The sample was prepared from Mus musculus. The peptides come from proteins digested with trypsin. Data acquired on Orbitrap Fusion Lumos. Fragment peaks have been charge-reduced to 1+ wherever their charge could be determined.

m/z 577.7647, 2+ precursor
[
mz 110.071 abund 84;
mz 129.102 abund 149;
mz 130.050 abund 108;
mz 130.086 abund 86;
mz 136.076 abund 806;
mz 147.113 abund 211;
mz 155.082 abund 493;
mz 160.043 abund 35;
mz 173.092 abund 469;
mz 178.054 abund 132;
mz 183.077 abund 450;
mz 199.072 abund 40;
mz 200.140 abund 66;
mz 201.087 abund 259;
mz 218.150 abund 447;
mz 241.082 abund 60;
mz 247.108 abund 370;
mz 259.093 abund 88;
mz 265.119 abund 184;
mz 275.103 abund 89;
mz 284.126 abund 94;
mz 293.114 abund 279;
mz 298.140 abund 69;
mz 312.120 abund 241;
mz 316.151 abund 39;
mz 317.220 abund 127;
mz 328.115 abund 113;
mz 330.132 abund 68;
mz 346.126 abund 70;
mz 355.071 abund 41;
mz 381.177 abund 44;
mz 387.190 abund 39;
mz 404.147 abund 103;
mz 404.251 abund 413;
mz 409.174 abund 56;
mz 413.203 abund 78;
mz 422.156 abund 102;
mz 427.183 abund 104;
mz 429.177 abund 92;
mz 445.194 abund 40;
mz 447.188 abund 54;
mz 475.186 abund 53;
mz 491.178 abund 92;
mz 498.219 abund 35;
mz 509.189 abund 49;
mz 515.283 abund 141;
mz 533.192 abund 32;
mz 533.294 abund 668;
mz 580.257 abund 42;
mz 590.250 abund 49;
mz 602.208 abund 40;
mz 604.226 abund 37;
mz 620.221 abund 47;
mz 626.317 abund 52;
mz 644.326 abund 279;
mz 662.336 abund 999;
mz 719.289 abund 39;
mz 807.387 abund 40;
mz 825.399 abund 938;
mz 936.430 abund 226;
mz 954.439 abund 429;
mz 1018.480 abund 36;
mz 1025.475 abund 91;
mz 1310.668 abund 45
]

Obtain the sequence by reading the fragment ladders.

Precursor m/z 577.7647 at 2+ works out to 1153.515 Da neutral mass.

y series from the C-terminal end, starting value H2O + H+ (19.018):
y1 147.113: +128.095 = K
y2 218.150: +71.037 = A
y3 317.220: +99.070 = V
y4 404.251: +87.031 = S
y5 533.294: +129.043 = E
y6 662.336: +129.042 = E
y7 825.399: +163.063 = Y
y8 954.439: +129.040 = E
y9 1025.475: +71.036 = A
From: last y ion; to: whole peptide (MH+); difference: 129.05 = E

b series | from N-terminus | start H+ (1.007):
b2 201.087: +200.080 = a gap (could be A + E, in either order)
b3 330.132: +129.045 = E

Spectrum assigned to EAEYEESVAK (calc. 1153.514 Da).

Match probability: 0.99
Peaks accounted for:
| m/z | ion |
|---|---|
| 147.11 | y1+ |
| 218.15 | y2+ |
| 317.22 | y3+ |
| 404.25 | y4+ |
| 533.29 | y5+ |
| 662.34 | y6+ |
| 825.40 | y7+ |
| 413.20 | y7++ |
| 954.44 | y8+ |
| 1025.48 | y9+ |
| 201.09 | b2+ |
| 330.13 | b3+ |
| 129.10 | y1-H2O+ |
| 130.09 | y1-NH3+ |
| 200.14 | y2-H2O+ |
| 515.28 | y5-H2O+ |
| 644.33 | y6-H2O+ |
| 807.39 | y7-H2O+ |
| 936.43 | y8-H2O+ |
| 183.08 | b2-H2O+ |
| 312.12 | b3-H2O+ |
| 475.19 | b4-H2O+ |
| 604.23 | b5-H2O+ |
| 173.09 | a2+ |
| 241.08 | int. EE-H2O |
| 259.09 | int. EE |
| 265.12 | int. EY-CO |
| 275.10 | int. EY-H2O |
| 293.11 | int. EY |
| 298.14 | int. ESV-H2O |
| 316.15 | int. ESV |
| 328.12 | int. EES-H2O |
| 346.13 | int. EES |
| 387.19 | int. ESVA |
| 404.15 | int. EYE-H2O |
| 422.16 | int. EYE |
| 445.19 | int. EESV |
| 509.19 | int. YEES |
| 136.08 | immonium Y |